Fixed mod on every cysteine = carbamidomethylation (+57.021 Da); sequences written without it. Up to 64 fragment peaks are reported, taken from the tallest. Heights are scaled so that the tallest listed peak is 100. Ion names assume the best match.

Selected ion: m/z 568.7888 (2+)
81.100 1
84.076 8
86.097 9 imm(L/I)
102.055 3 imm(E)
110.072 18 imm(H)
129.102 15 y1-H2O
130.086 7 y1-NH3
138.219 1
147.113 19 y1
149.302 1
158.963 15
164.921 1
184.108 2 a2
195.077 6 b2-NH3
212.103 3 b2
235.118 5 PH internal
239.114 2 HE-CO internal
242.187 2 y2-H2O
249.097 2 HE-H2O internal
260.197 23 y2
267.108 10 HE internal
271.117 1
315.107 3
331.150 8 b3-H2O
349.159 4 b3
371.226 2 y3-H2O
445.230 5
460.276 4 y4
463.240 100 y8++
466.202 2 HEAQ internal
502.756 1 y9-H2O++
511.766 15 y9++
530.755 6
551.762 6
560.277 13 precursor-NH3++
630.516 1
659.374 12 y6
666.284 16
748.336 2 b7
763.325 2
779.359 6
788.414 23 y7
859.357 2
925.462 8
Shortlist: {"NPHEAQAELK": "99%"}
PTMs: none | Elemental formula: C48H77N15O17 | Precursor error: +0.8 ppm | Explained intensity: 79% | Backbone bonds with an ion: 8 of 9 | Residues the ladder does not order: A5-Q6

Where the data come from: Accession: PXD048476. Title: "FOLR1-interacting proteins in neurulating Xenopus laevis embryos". Sample origin: Xenopus laevis. The study asks how folate receptor 1 (FOLR1) acts during neural tube formation beyond its role in folate transport. FOLR1 was immunoprecipitated from lysates of neurulating Xenopus laevis embryos, and the co-precipitated proteins were identified by LC-MS/MS. Control immunoprecipitations used anti-GFP antibody or normal rabbit IgG. Protease: trypsin. Recorded on Q Exactive.